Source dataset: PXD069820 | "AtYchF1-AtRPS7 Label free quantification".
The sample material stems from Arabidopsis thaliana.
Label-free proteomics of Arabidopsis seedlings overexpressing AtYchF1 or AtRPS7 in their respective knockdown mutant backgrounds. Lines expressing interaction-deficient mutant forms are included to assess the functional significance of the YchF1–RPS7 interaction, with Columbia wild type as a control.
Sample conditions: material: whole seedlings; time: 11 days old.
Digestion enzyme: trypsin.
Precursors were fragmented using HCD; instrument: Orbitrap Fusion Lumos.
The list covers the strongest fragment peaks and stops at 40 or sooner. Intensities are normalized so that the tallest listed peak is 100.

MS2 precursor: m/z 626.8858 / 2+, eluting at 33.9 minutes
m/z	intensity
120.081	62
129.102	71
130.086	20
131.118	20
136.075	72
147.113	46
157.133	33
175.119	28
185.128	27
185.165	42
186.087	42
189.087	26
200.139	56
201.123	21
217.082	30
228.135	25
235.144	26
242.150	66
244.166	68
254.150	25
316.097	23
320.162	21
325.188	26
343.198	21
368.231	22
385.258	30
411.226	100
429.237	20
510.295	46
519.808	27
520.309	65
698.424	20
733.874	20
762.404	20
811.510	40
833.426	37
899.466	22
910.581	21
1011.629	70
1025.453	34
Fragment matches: y1+ +K at 147.113, y2+ +P at 244.166, y7+ at 698.424, y8+ +I at 811.510, y9+ +V at 910.581, y10+ +T at 1011.629, b2+ +IQ at 242.150, b3+ +T at 343.198, y1-H2O+ at 129.102, y1-NH3+ at 130.086, b3-H2O+ at 325.188, int. AGV at 228.135
First choice: IQTVIQAGVVPK - 99%
PTMs: none
Molecular formula: C57H101N15O16
Theoretical neutral mass: 1251.7551 Da
Share of listed intensity explained: 33%
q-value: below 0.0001
From protein: Importin subunit alpha-1 (IMPA1, Q96321)
Location: 277-288
Stretches of unproven order: I1-Q2, Q6-V10